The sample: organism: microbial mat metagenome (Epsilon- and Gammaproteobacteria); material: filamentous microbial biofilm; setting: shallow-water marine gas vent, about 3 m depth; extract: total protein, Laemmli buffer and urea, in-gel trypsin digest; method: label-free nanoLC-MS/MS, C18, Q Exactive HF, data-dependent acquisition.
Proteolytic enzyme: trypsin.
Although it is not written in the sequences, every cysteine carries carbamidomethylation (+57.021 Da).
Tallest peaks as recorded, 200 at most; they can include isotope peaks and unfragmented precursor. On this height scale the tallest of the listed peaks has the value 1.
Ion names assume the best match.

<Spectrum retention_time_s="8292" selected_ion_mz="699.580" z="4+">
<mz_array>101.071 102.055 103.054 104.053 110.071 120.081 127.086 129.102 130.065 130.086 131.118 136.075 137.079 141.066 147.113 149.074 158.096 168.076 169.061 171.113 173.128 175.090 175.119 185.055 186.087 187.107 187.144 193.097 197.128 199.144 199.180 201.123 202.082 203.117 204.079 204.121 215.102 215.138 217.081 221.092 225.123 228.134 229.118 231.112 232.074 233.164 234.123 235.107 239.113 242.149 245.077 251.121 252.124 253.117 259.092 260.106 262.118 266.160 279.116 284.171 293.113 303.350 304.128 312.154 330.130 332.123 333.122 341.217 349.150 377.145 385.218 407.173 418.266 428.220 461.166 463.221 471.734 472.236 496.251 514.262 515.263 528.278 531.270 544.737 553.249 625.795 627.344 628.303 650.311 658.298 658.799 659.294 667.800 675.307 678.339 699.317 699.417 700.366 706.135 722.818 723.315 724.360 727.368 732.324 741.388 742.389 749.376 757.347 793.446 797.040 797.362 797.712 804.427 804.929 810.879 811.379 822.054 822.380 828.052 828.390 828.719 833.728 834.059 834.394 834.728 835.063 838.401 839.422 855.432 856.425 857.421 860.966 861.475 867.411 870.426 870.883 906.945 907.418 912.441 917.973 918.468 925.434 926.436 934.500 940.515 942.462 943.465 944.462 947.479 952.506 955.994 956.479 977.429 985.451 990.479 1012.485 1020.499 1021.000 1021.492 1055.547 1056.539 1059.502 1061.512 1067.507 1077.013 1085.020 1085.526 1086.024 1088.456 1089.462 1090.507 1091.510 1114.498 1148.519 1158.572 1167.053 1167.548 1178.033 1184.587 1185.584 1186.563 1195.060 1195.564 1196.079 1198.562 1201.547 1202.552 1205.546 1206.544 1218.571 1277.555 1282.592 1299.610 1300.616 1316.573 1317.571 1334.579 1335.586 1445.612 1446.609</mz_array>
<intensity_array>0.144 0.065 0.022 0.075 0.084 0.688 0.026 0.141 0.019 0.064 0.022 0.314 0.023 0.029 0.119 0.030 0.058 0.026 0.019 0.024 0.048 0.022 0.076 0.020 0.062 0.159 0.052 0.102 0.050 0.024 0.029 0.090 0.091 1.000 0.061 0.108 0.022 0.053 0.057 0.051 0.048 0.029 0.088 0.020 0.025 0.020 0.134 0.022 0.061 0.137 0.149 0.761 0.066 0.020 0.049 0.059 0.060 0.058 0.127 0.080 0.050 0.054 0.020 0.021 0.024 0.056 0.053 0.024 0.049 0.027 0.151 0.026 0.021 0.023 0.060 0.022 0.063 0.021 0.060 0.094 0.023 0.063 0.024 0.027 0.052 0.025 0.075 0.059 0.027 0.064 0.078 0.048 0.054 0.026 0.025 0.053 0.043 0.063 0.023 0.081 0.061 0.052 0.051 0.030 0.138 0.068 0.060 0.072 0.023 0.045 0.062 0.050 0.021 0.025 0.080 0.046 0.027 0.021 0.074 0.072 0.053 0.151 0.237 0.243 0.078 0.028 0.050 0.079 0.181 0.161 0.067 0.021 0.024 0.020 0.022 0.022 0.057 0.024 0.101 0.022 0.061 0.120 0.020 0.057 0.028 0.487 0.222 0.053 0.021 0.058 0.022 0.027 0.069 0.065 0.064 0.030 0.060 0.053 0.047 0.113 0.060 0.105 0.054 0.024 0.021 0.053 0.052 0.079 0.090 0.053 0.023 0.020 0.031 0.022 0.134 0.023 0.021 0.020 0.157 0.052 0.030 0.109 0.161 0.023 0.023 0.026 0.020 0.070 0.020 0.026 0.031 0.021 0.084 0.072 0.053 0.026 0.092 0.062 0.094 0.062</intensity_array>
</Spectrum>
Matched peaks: none made
Proposed sequence: none found
Measured neutral mass: 2794.291 Da